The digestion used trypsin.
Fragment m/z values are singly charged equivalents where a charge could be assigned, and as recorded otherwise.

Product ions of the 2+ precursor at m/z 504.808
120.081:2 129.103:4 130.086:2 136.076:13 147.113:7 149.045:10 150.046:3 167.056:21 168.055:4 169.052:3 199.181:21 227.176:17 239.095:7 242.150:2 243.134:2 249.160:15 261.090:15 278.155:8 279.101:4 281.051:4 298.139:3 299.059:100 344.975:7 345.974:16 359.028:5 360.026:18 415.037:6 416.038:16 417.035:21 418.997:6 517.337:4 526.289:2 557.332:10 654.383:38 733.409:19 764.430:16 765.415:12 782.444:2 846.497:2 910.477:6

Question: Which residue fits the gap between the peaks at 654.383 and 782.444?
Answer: Between the peaks lies a gap of 128.061, matching glutamine (Q), for which the residue mass is 128.059.

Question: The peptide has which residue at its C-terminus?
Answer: Lysine [K].

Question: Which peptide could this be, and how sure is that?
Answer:
1) LLQPPEALK (confidence 0.99)

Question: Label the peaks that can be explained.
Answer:
mz,ion
654.383,y6
199.181,a2
227.176,b2
764.430,y7-H2O
765.415,y7-NH3
557.332,y5
147.113,y1
129.103,y1-H2O
298.139,int(PEA)
130.086,y1-NH3
782.444,y7

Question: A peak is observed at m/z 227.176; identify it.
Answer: The identity of the m/z 227.176 peak is b2: the first 2 residues (LL), charge 1+.

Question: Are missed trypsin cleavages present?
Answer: The peptide contains none.

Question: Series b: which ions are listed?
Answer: b2.